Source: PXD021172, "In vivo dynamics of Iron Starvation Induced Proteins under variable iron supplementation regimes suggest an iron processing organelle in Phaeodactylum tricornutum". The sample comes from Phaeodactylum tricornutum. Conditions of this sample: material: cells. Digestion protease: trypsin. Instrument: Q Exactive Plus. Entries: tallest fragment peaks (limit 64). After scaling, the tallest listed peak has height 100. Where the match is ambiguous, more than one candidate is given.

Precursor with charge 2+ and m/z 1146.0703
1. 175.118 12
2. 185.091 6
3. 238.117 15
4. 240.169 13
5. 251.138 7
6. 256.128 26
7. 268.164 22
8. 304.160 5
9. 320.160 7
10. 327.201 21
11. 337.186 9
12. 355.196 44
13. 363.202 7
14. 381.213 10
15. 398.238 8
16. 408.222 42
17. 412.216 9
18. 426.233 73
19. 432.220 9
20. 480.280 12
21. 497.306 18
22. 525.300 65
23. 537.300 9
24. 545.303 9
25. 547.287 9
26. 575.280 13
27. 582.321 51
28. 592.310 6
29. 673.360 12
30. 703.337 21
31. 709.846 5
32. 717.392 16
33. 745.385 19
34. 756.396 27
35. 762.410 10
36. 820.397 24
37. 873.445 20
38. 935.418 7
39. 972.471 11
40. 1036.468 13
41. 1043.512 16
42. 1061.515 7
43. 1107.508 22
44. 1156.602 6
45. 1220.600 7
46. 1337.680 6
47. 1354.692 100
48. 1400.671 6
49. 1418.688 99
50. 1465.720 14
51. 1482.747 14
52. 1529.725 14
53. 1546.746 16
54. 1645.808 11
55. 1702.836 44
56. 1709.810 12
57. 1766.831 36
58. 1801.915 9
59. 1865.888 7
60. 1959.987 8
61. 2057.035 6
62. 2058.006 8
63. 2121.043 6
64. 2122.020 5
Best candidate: [Carbamidomethyl]-IPSAVGYQPTLATDM[Oxidation]GALQER
Confidence in the match: 0.75
Precursor neutral mass: 2290.126 Da
Peak annotations: 175.118 = y1 | 185.091 = internal PS | 238.117 = internal PSA-H2O | 240.169 = a2 | 256.128 = internal PSA | 268.164 = b2 | 304.160 = y2 | 320.160 = internal VGY | 327.201 = a3 | 337.186 = b3-H2O | 355.196 = b3 | 398.238 = a4 | 408.222 = b4-H2O | 412.216 = internal PSAVG | 426.233 = b4 | 432.220 = y3 | 497.306 = a5 | 525.300 = b5 | 545.303 = y4 | 575.280 = internal PSAVGY | 582.321 = b6 | 673.360 = y6 | 709.846 = y13²⁺ | 717.392 = a7 | 745.385 = b7 | 756.396 = y7-CH4SO | 820.397 = y7 | 873.445 = b8 | 935.418 = y8 | 972.471 = y9-CH4SO | 1036.468 = y9 | 1043.512 = y10-CH4SO | 1107.508 = y10 | 1354.692 = y13-CH4SO | 1400.671 = y13-H2O | 1418.688 = y13 | 1482.747 = y14-CH4SO | 1529.725 = y14-NH3 | 1546.746 = y14 | 1645.808 = y15-CH4SO | 1702.836 = y16-CH4SO | 1709.810 = y15 | 1766.831 = y16 | 1865.888 = y17